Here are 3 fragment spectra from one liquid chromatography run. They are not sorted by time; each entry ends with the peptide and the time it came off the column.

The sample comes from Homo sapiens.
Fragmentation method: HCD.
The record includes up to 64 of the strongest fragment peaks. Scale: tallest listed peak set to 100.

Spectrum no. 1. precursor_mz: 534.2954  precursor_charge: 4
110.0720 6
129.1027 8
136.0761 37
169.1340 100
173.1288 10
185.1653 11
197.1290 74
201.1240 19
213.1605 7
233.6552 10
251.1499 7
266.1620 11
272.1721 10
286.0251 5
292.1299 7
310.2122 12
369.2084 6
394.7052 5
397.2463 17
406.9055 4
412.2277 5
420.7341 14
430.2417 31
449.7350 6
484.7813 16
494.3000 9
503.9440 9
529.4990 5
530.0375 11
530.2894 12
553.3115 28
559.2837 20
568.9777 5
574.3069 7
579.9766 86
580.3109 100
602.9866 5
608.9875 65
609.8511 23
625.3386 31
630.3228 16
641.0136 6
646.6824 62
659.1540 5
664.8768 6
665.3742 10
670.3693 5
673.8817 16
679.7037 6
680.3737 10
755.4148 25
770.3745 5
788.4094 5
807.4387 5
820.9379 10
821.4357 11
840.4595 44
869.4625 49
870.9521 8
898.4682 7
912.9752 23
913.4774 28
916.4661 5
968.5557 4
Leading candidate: PVISPMYQLHKPLAEGTPR, probability 99%
Interpreted peaks:
mz,ion
169.13,a2
580.31,y15 3+ M+1
579.98,y15 3+
197.13,b2
608.99,y16 3+
646.68,y17 3+
869.46,y15 2+
840.46,y8
136.08,imm(Y)
625.34,b6
430.24,y4
913.48,y16 2+ M+1
553.31,y10 2+
755.41,y13 2+
609.85,y11 2+
912.98,y16 2+
559.28,y5
201.12,int(IS)
397.25,b4
630.32,y6
484.78,y9 2+
673.88,y12 2+
420.73,y8 2+
530.29,parent-NH3 4+ M+1
310.21,b3
266.16,int(HK)
185.17,int(VI-CO)
821.44,y14 2+ M+1
530.04,parent-NH3 4+
272.17,y2
173.13,int(IS-CO)
820.94,y14 2+
665.37,y12-NH3 2+
494.30,b5
503.94,y13 3+
213.16,int(VI)
251.15,int(LH)
292.13,int(YQ)
664.88,y12-H2O 2+
369.21,y10 3+
110.07,imm(H)
679.70,y18 3+
788.41,b7
916.47,b8
568.98,b15 3+
412.23,y4-H2O
406.91,y11 3+
968.56,y9
Elution time: 40.0 minutes

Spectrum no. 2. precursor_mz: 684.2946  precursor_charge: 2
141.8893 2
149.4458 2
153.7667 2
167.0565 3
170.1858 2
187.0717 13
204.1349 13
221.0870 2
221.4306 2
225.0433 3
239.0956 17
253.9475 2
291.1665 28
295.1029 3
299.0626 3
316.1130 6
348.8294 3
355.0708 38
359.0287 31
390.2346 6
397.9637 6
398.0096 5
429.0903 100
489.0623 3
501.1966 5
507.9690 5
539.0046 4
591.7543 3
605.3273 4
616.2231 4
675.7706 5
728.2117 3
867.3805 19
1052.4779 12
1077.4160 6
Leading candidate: ADEGQDM[+15.9949]SQVSGK, probability 99%
Interpreted peaks:
mz,ion
291.17,y3
867.38,y8
204.13,y2
187.07,b2
1052.48,y10
390.23,y4
1077.42,b10
316.11,b3
501.20,b5
605.33,y6
616.22,b6
Elution time: 24.1 minutes

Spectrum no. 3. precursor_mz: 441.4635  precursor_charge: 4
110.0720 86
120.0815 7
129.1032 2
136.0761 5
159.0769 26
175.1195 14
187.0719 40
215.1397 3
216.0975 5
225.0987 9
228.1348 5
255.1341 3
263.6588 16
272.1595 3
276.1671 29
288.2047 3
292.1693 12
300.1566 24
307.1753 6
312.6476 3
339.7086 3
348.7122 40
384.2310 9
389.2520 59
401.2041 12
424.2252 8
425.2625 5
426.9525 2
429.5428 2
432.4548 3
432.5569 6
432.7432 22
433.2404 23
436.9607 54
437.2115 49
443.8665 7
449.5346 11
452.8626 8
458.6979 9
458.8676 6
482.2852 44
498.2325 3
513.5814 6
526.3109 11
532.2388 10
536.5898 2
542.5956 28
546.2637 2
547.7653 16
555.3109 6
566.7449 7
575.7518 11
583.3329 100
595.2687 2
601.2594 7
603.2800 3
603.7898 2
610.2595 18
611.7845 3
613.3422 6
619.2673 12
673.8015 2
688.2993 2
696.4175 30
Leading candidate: HSQDRYEFSSHITR, probability 99%
Interpreted peaks:
mz,ion
110.07,imm(H)
389.25,y3
436.96,parent-H2O 4+
437.21,parent-NH3 4+
276.17,y2
542.60,y13 3+
610.26,b10-H2O 2+
263.66,y4 2+
175.12,y1
619.27,b10 2+
526.31,y4
575.75,b9 2+
532.24,b8 2+
225.10,b2
458.70,b7 2+
424.23,y7 2+
120.08,imm(F)
566.74,b9-H2O 2+
613.34,y5
458.87,b11 3+
432.56,y10 3+
513.58,y12 3+
307.18,y5 2+
136.08,imm(Y)
216.10,int(SQ)
215.14,int(IT)
312.65,b5 2+
Probably co-isolated: DALTGHLR, 2+, precursor 441.74. Ions: b2 187.07, y2 288.20, b3 300.16, b4 401.20, y3 425.26, y4 482.29, y5 583.33, y6 696.42
Elution time: 27.7 minutes